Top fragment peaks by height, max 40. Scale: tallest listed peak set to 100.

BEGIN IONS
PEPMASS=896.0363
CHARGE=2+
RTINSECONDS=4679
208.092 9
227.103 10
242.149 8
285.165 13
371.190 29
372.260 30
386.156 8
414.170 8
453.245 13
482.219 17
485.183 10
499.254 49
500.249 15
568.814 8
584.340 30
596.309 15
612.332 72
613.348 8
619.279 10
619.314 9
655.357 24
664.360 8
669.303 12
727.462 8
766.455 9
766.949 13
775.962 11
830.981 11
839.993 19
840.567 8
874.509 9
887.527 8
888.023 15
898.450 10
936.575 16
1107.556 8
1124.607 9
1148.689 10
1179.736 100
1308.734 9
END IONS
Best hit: LQEQLPELLEIIKPK (prob. 0.99)
PTMs: none; Elemental formula: C83H143N19O24; Cleavages seen: 7 of 14; Observed mass: 1790.058 Da; Order taken from the database: L1-Q2, P6-L8, E10-I12, K13-K15
Labelled peaks: 227.103 -> internal PE | 242.149 -> b2 | 371.190 -> b3 | 372.260 -> y3 | 482.219 -> b4-NH3 | 499.254 -> b4 | 584.340 -> a5 | 612.332 -> b5 | 727.462 -> y6 | 766.455 -> y13-H2O++ | 766.949 -> y13-NH3++ | 830.981 -> y14-NH3++ | 840.567 -> y7 | 887.527 -> precursor-NH3++ | 888.023 -> precursor-NH3++ isotope | 1179.736 -> y10

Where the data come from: The biological material was derived from Homo sapiens. Conditions of this sample: material: esophagogastric junction tissue. Digested with trypsin. MS/MS acquired on autoflex.